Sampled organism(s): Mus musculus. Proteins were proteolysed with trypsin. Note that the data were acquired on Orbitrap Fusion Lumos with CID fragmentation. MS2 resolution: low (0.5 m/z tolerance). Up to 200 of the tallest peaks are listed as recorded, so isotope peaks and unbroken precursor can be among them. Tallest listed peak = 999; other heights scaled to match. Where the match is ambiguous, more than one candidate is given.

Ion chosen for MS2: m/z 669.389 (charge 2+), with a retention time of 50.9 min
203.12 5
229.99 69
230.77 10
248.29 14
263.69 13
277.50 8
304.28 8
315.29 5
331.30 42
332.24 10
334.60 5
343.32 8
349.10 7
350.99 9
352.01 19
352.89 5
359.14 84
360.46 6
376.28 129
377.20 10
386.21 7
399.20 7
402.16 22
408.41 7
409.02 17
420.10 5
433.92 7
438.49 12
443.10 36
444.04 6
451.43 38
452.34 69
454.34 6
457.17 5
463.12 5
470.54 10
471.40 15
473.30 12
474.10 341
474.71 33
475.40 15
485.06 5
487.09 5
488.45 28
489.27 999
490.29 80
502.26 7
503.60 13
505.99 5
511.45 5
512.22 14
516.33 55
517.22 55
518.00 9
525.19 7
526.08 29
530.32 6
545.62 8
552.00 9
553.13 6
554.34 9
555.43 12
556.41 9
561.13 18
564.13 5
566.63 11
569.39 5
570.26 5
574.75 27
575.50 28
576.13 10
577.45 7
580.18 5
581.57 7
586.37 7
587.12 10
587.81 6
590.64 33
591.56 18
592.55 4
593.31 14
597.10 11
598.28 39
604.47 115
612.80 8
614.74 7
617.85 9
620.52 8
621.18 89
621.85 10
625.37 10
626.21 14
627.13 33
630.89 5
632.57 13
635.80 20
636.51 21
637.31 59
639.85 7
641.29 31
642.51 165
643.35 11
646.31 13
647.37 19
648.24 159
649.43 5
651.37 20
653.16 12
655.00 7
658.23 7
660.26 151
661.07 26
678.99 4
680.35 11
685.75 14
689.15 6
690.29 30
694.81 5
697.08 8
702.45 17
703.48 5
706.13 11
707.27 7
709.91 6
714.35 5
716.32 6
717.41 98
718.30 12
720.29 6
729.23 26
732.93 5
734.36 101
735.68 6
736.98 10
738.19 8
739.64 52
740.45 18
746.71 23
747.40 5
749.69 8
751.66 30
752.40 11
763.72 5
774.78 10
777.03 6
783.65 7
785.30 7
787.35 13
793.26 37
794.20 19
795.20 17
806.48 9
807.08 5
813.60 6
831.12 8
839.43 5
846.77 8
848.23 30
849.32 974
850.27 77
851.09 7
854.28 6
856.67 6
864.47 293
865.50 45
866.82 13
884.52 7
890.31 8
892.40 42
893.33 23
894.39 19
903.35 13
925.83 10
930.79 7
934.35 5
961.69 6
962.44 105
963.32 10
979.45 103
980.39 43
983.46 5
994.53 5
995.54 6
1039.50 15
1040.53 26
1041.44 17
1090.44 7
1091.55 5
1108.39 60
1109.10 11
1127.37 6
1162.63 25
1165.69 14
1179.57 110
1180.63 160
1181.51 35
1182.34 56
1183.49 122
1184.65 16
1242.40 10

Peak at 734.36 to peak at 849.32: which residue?
The gap equals 114.96 and corresponds to aspartate (D), which has a residue mass of 115.03.

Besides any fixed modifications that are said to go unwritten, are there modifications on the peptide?
Yes, the peptide is modified: a TMT 6/10/11-plex tag on the N-terminus and a TMT 6/10/11-plex tag on K7.

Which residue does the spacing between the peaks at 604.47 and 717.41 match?
The observed gap, 112.94, agrees with the residue mass of leucine or isoleucine (L/I), 113.08.

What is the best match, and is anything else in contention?
(+229.16)-EDFLDIK(+229.16)
Conf.: 99%

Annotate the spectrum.
376.28 → y1
489.27 → y2
604.47 → y3
717.41 → y4
864.47 → y5
979.45 → y6
359.14 → b1
474.10 → b2
621.18 → b3
734.36 → b4
849.32 → b5
962.44 → b6
331.30 → a1
660.26 → precursor-H2O²⁺
377.20 → y1 isotope
718.30 → y4 isotope
850.27 → b5 isotope
865.50 → y5 isotope
963.32 → b6 isotope
980.39 → y6 isotope

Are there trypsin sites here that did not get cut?
None.